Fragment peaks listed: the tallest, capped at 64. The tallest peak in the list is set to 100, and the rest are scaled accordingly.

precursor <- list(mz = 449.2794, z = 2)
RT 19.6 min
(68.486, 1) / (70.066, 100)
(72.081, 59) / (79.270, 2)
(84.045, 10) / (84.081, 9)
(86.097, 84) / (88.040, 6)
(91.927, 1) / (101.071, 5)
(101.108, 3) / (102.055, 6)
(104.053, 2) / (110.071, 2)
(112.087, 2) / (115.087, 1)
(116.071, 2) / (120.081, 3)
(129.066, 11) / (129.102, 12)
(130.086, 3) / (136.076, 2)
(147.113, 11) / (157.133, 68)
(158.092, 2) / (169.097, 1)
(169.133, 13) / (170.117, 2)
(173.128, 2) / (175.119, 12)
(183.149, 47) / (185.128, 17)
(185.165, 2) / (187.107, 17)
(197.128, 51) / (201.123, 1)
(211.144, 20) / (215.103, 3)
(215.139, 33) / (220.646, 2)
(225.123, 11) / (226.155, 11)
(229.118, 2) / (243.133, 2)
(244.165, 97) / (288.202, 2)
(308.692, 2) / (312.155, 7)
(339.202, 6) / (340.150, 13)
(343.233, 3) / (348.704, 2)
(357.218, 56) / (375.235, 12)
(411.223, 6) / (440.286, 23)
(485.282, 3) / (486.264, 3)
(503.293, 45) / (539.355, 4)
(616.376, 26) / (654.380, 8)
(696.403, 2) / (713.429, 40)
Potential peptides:
1) ALPLQSIR - 99%
PTMs: none
Formula: C40H72N12O11
Theoretical neutral mass: 896.5444 Da
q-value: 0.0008
Taxon: Acetivibrio thermocellus
Measured neutral mass: 896.544 Da
Residues the ladder does not order: A1-L2
Ion assignments:
mz,ion
175.12,y1 +R
288.20,y2 +I
375.24,y3 +S
503.29,y4 +Q
616.38,y5 +L
308.69,y5^2
713.43,y6 +P
357.22,y6^2
185.13,b2 +AL
158.09,y1-NH3
485.28,y4-H2O
486.26,y4-NH3
696.40,y6-NH3
348.70,y6-NH3^2
157.13,a2
173.13,internal SI-CO
183.15,internal LP-CO
201.12,internal SI
211.14,internal LP
339.20,internal PLQ
70.07,imm. P
84.05,imm. Q-NH3
86.10,imm. L/I
101.07,imm. Q
112.09,imm. R-NH3

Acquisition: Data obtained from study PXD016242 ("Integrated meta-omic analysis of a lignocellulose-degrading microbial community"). The sample: organism: SEM1b microbial consortium (Ruminiclostridium thermocellum, Coprothermobacter proteolyticus, Methanothermobacter thermautotrophicus and others); material: cells from culture; medium: spruce cellulose medium; time: 13 h. The peptides result from digestion with trypsin. Instrument: Q Exactive; fragmentation: HCD.